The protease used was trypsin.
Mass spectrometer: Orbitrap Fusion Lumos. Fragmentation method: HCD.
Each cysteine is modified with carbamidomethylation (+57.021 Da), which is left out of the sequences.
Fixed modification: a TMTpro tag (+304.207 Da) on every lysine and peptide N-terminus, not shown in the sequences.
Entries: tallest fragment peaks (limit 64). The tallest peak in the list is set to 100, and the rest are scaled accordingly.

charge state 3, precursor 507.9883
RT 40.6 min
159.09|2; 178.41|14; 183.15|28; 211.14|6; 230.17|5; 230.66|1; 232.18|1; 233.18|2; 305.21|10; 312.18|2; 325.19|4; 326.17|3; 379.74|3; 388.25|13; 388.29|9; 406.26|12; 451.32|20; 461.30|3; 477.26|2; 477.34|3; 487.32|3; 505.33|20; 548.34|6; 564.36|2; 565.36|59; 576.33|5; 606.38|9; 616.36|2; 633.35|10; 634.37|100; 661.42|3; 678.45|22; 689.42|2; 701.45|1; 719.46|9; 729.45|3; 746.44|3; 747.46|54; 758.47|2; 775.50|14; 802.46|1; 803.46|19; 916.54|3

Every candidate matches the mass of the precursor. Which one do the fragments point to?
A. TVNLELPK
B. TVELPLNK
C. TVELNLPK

B - TVELPLNK.

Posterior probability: 0.99
Assignments: int(LP-28) at 183.15; int(LP) at 211.14; whole tag at 305.21; int(PLN) at 325.19; y4-17^2 at 379.74; y4^2 at 388.25; b1 at 406.26; y1 at 451.32; a2 at 477.34; b2-18 at 487.32; b2 at 505.33; y2-17 at 548.34; y2 at 565.36; a3 at 606.38; b3-18 at 616.36; b3 at 634.37; y3-17 at 661.42; y3 at 678.45; a4 at 719.46; b4-18 at 729.45; b4 at 747.46; y4-17 at 758.47; y4 at 775.50